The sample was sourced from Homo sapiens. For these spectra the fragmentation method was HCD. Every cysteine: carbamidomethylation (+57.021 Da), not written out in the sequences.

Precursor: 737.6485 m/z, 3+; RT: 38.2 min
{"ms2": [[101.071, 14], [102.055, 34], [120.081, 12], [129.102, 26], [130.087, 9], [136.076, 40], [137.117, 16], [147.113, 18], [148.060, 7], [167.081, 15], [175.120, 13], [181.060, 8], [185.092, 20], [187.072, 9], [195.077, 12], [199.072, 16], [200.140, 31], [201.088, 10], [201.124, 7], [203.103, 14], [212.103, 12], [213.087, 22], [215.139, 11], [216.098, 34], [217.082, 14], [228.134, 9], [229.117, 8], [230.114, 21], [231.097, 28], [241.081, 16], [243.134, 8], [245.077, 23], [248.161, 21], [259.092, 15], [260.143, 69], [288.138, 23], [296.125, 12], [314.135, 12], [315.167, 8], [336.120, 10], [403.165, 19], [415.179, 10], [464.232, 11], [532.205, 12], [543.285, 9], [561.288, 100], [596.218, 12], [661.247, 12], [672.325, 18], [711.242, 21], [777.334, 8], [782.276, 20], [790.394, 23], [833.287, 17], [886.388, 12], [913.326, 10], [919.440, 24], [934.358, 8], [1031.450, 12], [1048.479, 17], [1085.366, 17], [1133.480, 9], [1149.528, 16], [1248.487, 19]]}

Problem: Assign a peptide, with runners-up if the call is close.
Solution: (+43.01)-MLDEEGDTQTEETQPSETK - confident

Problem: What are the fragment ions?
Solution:
mz,ion
101.071,imm. Q
102.055,imm. E
129.102,y1-H2O
130.087,y1-NH3
147.113,y1
248.161,y2
260.143,a2
288.138,b2
296.125,internal-PSE-H2O
314.135,internal-PSE
403.165,b3
464.232,y4
532.205,b4
561.288,y5
661.247,b5
672.325,y6-NH3
790.394,y7
919.440,y8
1031.450,y9-NH3
1048.479,y9
1149.528,y10

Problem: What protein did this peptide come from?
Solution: Eukaryotic translation initiation factor 2 subunit 2 (EIF2S2, P20042), residues 24 to 42.

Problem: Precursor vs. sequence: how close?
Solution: Error +3.1 ppm vs. calculated m/z 737.6462.

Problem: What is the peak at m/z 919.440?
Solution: The ion y8 accounts for m/z 919.440: the last 8 residues (ETQPSETK), charge 1+.

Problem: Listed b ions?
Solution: b2, b3, b4 and b5.